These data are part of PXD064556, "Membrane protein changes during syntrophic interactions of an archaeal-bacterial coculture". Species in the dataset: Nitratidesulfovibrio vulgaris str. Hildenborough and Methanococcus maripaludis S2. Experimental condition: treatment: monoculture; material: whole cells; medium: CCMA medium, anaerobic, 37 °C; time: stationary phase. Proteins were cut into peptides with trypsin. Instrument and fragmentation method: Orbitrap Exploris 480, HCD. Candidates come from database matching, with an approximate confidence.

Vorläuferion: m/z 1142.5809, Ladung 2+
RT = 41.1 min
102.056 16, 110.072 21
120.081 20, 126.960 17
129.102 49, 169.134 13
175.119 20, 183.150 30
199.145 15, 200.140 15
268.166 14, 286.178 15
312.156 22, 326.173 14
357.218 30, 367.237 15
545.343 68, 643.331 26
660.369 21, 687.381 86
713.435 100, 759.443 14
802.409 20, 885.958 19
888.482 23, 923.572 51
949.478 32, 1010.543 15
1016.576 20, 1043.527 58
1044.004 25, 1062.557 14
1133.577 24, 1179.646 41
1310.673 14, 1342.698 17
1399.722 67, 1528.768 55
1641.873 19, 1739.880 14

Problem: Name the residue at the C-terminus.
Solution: R, arginine.

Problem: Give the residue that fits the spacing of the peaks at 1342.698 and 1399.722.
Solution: Measured gap 57.024 versus residue mass 57.021: a match to glycine (G).

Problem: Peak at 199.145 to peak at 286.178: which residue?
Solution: The residue matching the gap of 87.033 is serine (S), residue mass 87.032.

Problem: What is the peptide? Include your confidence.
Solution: VVSVEEIEGYYKEVDGVITR (90%)

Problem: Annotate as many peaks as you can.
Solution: [(175.119, "y1"), (545.343, "y5"), (660.369, "y6"), (759.443, "y7"), (888.482, "y8"), (1016.576, "y9"), (1179.646, "y10"), (1342.698, "y11"), (1399.722, "y12"), (1528.768, "y13"), (1641.873, "y14"), (885.958, "y15²⁺"), (1043.527, "y18²⁺"), (199.145, "b2"), (286.178, "b3"), (643.331, "b6"), (268.166, "b3-H2O"), (367.237, "b4-H2O"), (1133.577, "precursor-H2O²⁺"), (102.056, "Imm-E")]

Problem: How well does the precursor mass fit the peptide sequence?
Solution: Expected m/z 1142.5890; deviation -7.1 ppm.

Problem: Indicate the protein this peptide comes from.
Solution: Flagella accessory protein I (flaI, Q6LWN4, Methanococcus maripaludis), residues 444 to 463.

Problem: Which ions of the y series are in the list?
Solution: y1, y5, y6, y7, y8, y9, y10, y11, y12, y13, y14, y15 and y18.

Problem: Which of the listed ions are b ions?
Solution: b2, b3 and b6.